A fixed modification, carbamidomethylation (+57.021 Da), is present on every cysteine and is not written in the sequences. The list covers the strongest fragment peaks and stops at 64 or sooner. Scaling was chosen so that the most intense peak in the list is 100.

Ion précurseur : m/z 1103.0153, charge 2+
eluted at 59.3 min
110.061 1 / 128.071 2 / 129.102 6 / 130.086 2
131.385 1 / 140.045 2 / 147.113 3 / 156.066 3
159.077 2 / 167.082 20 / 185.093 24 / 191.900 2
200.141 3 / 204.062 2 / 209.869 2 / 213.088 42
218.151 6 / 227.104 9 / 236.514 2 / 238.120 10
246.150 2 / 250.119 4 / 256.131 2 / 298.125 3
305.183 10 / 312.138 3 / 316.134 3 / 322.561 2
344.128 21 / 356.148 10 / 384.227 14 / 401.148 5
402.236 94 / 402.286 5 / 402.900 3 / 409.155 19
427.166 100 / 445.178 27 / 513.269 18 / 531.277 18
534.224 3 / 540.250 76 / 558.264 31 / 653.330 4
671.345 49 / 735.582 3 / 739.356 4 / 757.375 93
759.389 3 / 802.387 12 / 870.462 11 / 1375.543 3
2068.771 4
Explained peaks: y(1) 147.113, y(2) 218.151, y(3) 305.183, y(4) 402.236, y(5) 531.277, y(7) 757.375, y(8) 870.462, y(1)-H2O 129.102, y(1)-NH3 130.086, y(2)-H2O 200.141, y(4)-H2O 384.227, y(5)-H2O 513.269, int(PSA-H2O) 238.120, int(PSA) 256.131, int(PEE) 356.148
Putative peptide: [Acetyl]-NGMTLLMMGSADALPEEPSAK
Posterior probability: 0.90
Modifications: acetylation on the N-terminus
Calculated mass: 2204.0163 Da
Precursor error: -0.1 ppm
Bond coverage: 7 of 20
Taxon: Homo sapiens

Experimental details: Origin (species): Homo sapiens. Protease: trypsin. For these spectra the fragmentation method was HCD.